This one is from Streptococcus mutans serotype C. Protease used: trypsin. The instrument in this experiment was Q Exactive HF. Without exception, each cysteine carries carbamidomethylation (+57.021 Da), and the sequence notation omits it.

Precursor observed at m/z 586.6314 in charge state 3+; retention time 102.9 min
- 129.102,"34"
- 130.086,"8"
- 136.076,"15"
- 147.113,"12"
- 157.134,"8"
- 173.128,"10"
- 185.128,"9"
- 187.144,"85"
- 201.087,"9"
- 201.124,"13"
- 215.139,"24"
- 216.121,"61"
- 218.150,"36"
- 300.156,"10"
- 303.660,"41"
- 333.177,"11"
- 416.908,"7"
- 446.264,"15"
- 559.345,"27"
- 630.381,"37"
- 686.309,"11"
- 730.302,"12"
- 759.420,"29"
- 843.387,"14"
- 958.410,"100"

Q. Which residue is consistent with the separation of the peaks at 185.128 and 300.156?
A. Observed 115.028, residue mass 115.027, matched to aspartate (D).

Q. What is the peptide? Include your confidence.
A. LADEQEAEIEALLDAK - almost certain

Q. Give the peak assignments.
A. 630.381 y6+, 218.150 y2+, 129.102 y1-H2O+, 759.420 y7+, 559.345 y5+, 446.264 y4+, 201.124 y2-NH3+, 147.113 y1+, 686.309 b6+, 333.177 y3+, 300.156 b3+, 185.128 b2+, 157.134 a2+, 130.086 y1-NH3+

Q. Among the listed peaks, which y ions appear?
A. y1, y2, y3, y4, y5, y6 and y7.